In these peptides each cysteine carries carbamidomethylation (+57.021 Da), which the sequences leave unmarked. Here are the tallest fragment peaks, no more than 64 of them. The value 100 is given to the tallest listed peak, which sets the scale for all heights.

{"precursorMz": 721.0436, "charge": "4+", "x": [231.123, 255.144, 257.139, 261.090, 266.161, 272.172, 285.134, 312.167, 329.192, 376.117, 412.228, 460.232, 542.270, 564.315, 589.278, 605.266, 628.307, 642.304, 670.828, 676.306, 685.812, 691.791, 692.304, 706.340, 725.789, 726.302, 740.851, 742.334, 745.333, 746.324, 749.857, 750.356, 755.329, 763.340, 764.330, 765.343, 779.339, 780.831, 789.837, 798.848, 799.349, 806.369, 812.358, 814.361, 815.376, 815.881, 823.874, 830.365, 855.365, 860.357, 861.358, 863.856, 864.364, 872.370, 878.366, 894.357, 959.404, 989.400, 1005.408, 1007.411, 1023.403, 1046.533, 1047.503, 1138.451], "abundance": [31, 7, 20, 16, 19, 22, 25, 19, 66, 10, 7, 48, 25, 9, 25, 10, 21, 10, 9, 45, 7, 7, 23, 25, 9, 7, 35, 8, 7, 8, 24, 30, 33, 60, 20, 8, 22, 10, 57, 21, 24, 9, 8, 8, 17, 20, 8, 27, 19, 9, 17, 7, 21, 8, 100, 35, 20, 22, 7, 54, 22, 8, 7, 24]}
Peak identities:
878.366 → y8+
329.192 → y3+
763.340 → y7+
789.837 → b15-H2O++
1007.411 → y9+
460.232 → y4+
676.306 → y6+
755.329 → b14++
750.356 → b15-H3PO4++ 13C
285.134 → internal-HF
589.278 → y5+
706.340 → b14-H3PO4++
542.270 → b4+
799.349 → b15++ 13C
749.857 → b15-H3PO4++
272.172 → y2+
989.400 → y9-H2O+
864.364 → b16++
798.848 → b15++
257.139 → internal-HF-CO
815.881 → b16-H3PO4++ 13C
764.330 → y7+ 13C
312.167 → y3-NH3+
855.365 → b16-H2O++
266.161 → b2+
815.376 → b16-H3PO4++
261.090 → internal-EM
642.304 → b12-H3PO4++
670.828 → b13-H3PO4++
860.357 → y8-H2O+
746.324 → y7-NH3+
765.343 → y7+ 13C2
255.144 → y2-NH3+
745.333 → y7-H2O+
Likeliest peptide: KHFESTGRAS(+79.97)AEGASMM(+15.99)EDSSEMGPR
Probability correct: 0.45
Next best: KHFES(+79.97)TGRASAEGASMM(+15.99)EDSSEMGPR (0.35); KHFEST(+79.97)GRASAEGASMM(+15.99)EDSSEMGPR (0.10); KHFEST(+79.97)GRASAEGASM(+15.99)MEDSSEMGPR (0.05)
The site of the modification is ambiguous.
Precursor neutral mass: 2880.145 Da

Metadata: The sample was taken from Xenopus tropicalis. Experimental condition: material: whole embryo lysate, soluble fraction; genotype: mink1 crispant; treatment: Cas9 with mink1 sgRNA injection; time: stage 12. The instrument was LTQ Orbitrap Elite.